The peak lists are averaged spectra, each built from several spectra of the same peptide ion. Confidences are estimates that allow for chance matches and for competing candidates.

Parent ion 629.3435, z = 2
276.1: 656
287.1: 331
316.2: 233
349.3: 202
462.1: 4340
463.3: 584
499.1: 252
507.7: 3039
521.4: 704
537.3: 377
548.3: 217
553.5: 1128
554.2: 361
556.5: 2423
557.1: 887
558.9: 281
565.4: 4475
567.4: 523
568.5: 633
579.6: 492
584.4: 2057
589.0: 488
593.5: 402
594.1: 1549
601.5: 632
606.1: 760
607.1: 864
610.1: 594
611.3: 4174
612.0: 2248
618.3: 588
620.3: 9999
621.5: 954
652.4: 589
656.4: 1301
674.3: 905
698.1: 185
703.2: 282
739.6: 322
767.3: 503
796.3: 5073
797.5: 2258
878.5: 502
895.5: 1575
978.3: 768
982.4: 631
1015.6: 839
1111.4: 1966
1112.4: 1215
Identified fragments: y_2 +EK (276.1), y_4 +VS (462.1), y_6 +PD (674.3), y_9(2+) +ALR (507.7), y_10(2+) +D (565.4), b_5 (584.4), b_7 +PD (796.3), b_8 +V (895.5), b_9 +S (982.4), b_10 +E (1111.4), y_6-H2O (656.4), b_5-NH3 (567.4), b_8-NH3 (878.5), a_3 (287.1), p-H2O(2+) (620.3), y_4 M+1 (463.3), b_10 M+1 (1112.4)
Interpretation: KDALRPDVSEK
Certainty: near certain
Mods: none | Formula: C53H92N16O19 | Theoretical neutral mass: 1256.6725 Da | Matched intensity: 59% | Backbone bonds with an ion: 7 of 10 | Species: Schizosaccharomyces pombe | Order not fixed by the main ion series: A3-R5, P6-D7

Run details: Derived from Schizosaccharomyces pombe. Fragmentation by CID. MS2 resolution: low (0.5 m/z tolerance).